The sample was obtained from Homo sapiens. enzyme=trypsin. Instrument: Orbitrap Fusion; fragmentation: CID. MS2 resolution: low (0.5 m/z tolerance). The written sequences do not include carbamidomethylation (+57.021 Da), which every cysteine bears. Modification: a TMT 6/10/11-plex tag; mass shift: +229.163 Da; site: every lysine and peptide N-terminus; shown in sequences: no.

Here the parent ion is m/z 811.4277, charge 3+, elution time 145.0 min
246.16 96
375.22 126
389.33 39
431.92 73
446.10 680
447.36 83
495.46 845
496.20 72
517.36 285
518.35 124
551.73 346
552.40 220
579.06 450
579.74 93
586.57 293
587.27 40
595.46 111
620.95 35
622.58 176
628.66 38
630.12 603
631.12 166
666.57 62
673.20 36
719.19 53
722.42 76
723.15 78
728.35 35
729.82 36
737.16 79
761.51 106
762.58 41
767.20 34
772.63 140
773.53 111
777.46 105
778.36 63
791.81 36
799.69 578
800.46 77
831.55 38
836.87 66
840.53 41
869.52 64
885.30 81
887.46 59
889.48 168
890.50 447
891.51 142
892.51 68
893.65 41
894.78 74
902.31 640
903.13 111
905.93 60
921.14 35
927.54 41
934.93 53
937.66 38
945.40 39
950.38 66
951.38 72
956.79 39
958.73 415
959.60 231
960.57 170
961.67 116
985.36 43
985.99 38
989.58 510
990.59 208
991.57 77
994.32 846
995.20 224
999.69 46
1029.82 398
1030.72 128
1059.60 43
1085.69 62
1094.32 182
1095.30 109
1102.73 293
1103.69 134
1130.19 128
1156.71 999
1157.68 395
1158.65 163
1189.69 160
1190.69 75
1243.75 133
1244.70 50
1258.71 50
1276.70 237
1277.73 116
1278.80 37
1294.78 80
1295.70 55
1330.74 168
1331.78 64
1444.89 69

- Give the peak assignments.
  246.16 [y2], 375.22 [y3], 446.10 [y4 or b5 2+], 495.46 [b6 2+], 517.36 [y5], 518.35 [y5 iso1], 579.06 [y11 2+], 595.46 [b8 2+], 622.58 [y12 2+], 722.42 [y14 2+], 761.51 [y7], 762.58 [y7 iso1], 772.63 [b12 2+], 777.46 [b4], 778.36 [b4 iso1], 889.48 [y8], 890.50 [b5], 891.51 [b5 iso1], 902.31 [b14 2+], 958.73 [b15 2+], 960.57 [y9], 961.67 [y9 iso1], 989.58 [b6], 990.59 [b6 iso1], 994.32 [b16 2+], 1029.82 [b17 2+], 1059.60 [y10], 1094.32 [b18 2+], 1102.73 [b7], 1103.69 [b7 iso1], 1156.71 [y11], 1157.68 [y11 iso1], 1189.69 [b8], 1190.69 [b8 iso1], 1243.75 [y12], 1244.70 [y12 iso1], 1258.71 [b9-H2O], 1276.70 [b9], 1277.73 [b9 iso1], 1330.74 [y13], 1331.78 [y13 iso1]

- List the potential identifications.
  1. CLCNLVLSSPVAQMLAAEAR	0.99